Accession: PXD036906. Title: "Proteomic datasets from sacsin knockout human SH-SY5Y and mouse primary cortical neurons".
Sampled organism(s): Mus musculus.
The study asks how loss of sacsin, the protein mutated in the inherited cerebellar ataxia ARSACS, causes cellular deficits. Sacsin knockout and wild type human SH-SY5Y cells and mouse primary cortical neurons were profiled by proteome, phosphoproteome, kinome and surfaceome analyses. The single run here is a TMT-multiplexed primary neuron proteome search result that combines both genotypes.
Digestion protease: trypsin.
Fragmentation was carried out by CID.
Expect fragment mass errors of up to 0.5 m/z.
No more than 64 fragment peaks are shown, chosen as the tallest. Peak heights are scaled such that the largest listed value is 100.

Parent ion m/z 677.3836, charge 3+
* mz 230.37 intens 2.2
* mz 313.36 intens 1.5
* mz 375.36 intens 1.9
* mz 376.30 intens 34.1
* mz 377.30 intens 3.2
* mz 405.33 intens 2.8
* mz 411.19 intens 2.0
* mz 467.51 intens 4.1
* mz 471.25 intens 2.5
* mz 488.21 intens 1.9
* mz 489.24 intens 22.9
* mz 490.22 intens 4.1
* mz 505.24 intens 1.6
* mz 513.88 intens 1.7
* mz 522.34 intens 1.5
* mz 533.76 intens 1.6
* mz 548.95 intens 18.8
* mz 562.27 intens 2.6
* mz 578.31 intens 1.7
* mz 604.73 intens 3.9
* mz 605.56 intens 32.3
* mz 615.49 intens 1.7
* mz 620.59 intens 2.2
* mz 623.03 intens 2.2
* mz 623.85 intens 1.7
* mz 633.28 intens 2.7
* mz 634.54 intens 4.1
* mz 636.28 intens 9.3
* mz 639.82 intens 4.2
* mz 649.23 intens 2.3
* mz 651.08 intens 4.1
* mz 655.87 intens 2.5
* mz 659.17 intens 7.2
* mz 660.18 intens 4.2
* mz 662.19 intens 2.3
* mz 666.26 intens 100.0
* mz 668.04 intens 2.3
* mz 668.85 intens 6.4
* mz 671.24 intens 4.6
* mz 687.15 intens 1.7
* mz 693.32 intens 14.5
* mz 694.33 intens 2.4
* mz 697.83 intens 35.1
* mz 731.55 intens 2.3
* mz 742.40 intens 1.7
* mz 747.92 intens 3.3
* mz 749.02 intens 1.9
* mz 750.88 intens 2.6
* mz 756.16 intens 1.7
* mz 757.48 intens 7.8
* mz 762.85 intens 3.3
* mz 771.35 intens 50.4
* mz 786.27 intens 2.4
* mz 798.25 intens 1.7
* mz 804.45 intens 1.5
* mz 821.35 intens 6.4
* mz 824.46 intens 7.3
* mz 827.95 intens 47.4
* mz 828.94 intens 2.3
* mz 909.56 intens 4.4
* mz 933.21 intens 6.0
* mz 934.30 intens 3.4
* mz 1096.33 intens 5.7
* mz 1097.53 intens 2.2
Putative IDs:
* [TMT6plex]-DVDNLFYLQGFLK[TMT6plex] [0.99]
PTMs: a TMT 6/10/11-plex tag on the N-terminus and a TMT 6/10/11-plex tag on K13
Theoretical neutral mass: 2029.1290 Da
Error: -0.0 ppm
Source protein: DENN domain-containing protein 4B (Dennd4b, Q3U1Y4)
Assigned peaks:
| m/z | ion |
|---|---|
| 376.30 | y1 |
| 377.30 | y1 iso1 |
| 411.19 | y5^2 |
| 471.25 | y2-18 |
| 489.24 | y2 |
| 490.22 | y2 iso1 |
| 548.95 | b7^2 |
| 605.56 | b8^2 |
| 636.28 | y3 |
| 693.32 | y4 |
| 694.33 | y4 iso1 |
| 697.83 | b10^2 |
| 771.35 | b11^2 |
| 786.27 | b5 |
| 821.35 | y5 |
| 827.95 | b12^2 |
| 1096.33 | b7 |